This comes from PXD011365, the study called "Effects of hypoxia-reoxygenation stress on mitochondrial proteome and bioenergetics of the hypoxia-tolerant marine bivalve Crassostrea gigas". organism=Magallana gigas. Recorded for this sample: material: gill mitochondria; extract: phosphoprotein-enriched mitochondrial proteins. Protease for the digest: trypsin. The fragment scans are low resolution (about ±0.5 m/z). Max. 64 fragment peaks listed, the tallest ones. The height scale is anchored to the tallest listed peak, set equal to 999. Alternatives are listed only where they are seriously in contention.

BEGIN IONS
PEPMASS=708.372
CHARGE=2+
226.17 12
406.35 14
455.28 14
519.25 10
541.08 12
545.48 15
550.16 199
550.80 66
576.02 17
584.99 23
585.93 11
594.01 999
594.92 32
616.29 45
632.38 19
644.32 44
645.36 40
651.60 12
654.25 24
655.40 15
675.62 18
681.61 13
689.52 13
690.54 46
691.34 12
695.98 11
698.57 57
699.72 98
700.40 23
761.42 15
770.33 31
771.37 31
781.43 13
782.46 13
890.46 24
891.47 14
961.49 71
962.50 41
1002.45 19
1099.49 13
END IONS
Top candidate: NDPKAEELLSTAK
Confidence: very strong
Mods: none | Theoretical neutral mass: 1414.7304 Da | Bond coverage: 4 of 12 | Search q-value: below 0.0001 | Neutral mass: 1414.729 Da | Stretches of unproven order: N1-D2, P3-K4, E6-L8, L9-K13
Annotated peaks:
519.25  y5
890.46  y8
961.49  y9
594.01  y11^2
584.99  y11-H2O^2
891.47  y8 13C
962.50  y9 13C